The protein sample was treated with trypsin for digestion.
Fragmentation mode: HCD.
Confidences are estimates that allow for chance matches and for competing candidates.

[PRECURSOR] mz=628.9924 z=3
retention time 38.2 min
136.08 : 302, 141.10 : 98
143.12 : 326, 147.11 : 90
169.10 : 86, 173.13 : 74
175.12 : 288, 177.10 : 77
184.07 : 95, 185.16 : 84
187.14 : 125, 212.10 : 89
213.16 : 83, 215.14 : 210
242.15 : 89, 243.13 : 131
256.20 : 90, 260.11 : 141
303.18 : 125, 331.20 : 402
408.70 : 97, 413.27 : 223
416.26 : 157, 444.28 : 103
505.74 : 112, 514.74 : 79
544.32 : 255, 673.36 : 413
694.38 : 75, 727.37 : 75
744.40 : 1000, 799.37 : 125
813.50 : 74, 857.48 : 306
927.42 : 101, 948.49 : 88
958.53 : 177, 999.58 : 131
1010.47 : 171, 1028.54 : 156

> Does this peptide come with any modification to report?
Nope.

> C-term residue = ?
Arginine (R)

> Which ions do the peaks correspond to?
ion	m/z
y1	175.12
y2	303.18
y3	416.26
y4	544.32
y5	673.36
y6	744.40
y7	857.48
y8	958.53
b2	243.13
b7	799.37
b8	927.42
y6-NH3	727.37
b9-H2O	1010.47
b9-H2O(2+)	505.74
a2	215.14
internal QL	242.15

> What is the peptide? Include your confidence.
LEFHGSQQTLAEQLQR
Confidence: firm

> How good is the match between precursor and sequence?
The theoretical value, m/z 628.9903, yields a relative error of +3.4 ppm.

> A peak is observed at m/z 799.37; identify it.
The signal at m/z 799.37 corresponds to b7, namely the first 7 residues (LEFHGSQ), charge 1+.